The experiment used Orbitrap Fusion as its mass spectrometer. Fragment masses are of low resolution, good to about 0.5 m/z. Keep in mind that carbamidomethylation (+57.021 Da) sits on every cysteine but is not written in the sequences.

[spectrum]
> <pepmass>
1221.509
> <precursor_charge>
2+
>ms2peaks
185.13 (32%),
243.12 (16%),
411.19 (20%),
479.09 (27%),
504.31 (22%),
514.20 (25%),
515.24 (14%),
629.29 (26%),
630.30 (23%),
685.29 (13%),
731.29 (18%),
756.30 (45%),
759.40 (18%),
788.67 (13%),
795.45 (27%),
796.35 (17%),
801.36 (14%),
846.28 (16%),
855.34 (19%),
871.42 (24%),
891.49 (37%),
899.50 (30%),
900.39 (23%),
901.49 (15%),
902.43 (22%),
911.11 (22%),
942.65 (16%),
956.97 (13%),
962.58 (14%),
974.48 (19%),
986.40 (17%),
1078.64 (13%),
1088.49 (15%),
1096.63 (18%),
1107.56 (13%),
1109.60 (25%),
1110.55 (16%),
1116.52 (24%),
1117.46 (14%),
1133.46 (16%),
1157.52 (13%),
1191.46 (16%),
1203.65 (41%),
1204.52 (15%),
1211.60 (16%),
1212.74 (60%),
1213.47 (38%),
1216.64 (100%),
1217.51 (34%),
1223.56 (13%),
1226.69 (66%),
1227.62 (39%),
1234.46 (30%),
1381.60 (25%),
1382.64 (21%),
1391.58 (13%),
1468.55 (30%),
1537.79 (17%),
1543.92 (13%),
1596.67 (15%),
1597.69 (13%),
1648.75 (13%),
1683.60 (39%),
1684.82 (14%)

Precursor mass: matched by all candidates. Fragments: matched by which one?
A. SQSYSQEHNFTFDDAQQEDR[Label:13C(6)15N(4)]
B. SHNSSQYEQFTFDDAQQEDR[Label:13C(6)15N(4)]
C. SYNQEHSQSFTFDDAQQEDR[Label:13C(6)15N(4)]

Answer C: SYNQEHSQSFTFDDAQQEDR[Label:13C(6)15N(4)]. b and y ions matched in the spectrum: 8 for A, 10 for B and 16 for C.

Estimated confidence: confident, 99%
Labelled peaks: precursor-H2O(2+) (1212.74); y6 (756.30); y14 (1683.60); precursor-NH3(2+) (1213.47); y1 (185.13); y10 (1234.46); y12 (1468.55); y11 (1381.60); y7 (871.42); y15(2+) (911.11); y11 iso1 (1382.64); y3-H2O (411.19); b8 (974.48); b6 (759.40); a6 (731.29); y18(2+) (1096.63); y8 (986.40); b7 (846.28); b10-NH3 (1191.46); y9 (1133.46); y13 (1596.67); y5 (685.29); y13 iso1 (1597.69)